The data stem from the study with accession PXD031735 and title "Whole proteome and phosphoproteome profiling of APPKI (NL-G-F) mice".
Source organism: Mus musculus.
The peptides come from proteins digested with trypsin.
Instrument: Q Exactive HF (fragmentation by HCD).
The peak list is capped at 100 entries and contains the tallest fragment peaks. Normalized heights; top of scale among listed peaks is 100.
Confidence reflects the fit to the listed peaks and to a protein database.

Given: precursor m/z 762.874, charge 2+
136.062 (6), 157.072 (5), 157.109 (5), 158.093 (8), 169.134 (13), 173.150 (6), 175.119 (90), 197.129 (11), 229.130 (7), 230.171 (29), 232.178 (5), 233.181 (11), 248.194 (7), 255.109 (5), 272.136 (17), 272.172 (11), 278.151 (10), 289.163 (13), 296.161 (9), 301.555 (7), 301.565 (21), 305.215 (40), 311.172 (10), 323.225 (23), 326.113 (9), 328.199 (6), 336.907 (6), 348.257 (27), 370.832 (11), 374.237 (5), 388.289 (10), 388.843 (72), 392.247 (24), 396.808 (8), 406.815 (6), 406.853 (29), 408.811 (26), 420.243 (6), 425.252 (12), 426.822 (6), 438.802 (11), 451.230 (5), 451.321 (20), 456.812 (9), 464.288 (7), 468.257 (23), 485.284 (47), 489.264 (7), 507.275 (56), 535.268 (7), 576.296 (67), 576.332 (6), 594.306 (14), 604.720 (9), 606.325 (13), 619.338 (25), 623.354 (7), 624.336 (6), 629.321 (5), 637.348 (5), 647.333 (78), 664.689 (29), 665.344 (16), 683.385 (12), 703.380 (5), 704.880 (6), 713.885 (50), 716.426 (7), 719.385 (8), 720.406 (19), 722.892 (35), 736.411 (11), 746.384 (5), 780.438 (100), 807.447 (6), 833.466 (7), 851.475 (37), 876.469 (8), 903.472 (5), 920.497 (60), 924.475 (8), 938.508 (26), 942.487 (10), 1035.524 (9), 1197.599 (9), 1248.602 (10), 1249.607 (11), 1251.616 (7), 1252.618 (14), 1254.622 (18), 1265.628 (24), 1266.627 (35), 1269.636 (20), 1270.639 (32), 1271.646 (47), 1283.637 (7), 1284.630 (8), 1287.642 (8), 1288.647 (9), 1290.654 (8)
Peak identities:
- y1 +R, 175.119
- y2 +N, 289.163
- y4 +PV, 485.284
- y6 +PT, 683.385
- y7 +P, 780.438
- y8 +A, 851.475
- b1 +[TMTpro]-S, 392.247
- b2 +D, 507.275
- y1-H2O, 157.109
- y1-NH3, 158.093
- y2-NH3, 272.136
- y4-NH3, 468.257
- y8-H2O, 833.466
- y9-H3PO4, 920.497
- y10-H3PO4, 1035.524
- b2-H2O, 489.264
- b3-H3PO4, 576.296
- b4-H3PO4, 647.333
- b7-H3PO4, 942.487
- p-H3PO4++, 713.885
- internal PPT-H2O, 278.151
- internal PPT, 296.161
- internal PVN, 311.172
- internal PPTPVN, 606.325
- cleaved tag, 305.215
Assignment: [TMTpro]-SDS[Phospho]APPTPVNR (0.70); alternatively [TMTpro]-SDSAPPT[Phospho]PVNR (0.25)
Protein match: Ral GTPase-activating protein subunit beta (Ralgapb, Q8BQZ4)